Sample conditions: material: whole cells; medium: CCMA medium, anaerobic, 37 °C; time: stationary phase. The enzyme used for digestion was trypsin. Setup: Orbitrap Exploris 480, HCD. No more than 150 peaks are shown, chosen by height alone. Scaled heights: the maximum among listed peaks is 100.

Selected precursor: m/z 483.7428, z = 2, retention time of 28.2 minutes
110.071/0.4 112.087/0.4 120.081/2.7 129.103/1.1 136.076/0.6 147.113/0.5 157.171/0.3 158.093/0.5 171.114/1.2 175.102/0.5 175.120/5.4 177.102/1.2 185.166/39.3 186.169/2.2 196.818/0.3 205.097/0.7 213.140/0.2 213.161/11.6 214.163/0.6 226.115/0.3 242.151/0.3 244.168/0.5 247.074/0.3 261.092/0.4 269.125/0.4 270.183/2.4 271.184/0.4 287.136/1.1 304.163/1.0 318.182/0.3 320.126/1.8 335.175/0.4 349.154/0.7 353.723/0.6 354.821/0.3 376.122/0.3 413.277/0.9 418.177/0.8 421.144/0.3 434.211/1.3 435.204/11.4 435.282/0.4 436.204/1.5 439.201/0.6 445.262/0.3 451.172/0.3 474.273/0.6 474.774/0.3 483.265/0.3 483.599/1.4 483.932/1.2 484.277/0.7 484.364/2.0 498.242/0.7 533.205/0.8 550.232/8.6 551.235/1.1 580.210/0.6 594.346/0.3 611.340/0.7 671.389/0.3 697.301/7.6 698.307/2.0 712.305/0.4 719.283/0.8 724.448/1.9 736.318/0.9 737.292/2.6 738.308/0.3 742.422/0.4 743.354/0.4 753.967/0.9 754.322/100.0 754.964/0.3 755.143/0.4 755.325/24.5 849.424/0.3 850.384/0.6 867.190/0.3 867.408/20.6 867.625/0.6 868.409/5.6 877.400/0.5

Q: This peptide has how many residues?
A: A total of 8 residues.

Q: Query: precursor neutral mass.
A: Multiplying (m/z − 1.00728) by 2 gives a neutral mass of 965.471 Da.

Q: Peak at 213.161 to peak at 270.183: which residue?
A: That is a gap of 57.022, so it matches glycine (G) (residue mass 57.021).

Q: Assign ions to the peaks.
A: 175.120 [y1] | 304.163 [y2] | 435.204 [y3] | 550.232 [y4] | 697.301 [y5] | 349.154 [y5^2] | 754.322 [y6] | 867.408 [y7] | 434.211 [y7^2] | 213.161 [b2] | 270.183 [b3] | 158.093 [y1-NH3] | 287.136 [y2-NH3] | 418.177 [y3-NH3] | 533.205 [y4-NH3] | 736.318 [y6-H2O] | 737.292 [y6-NH3] | 850.384 [y7-NH3] | 185.166 [a2] | 171.114 [LG internal] | 177.102 [GF-CO internal] | 205.097 [GF internal] | 247.074 [DM internal] | 261.092 [ME internal] | 318.182 [LGF internal] | 320.126 [GFD internal] | 376.122 [DME internal] | 112.087 [immonium R-NH3] | 120.081 [immonium F] | 186.169 [a2 iso1] | 214.163 [b2 iso1] | 271.184 [b3 iso1] | 436.204 [y3 iso1] | 551.235 [y4 iso1] | 698.307 [y5 iso1] | 755.325 [y6 iso1] | 868.409 [y7 iso1]

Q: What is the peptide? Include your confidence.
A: VLGFDMER (confidence 99%)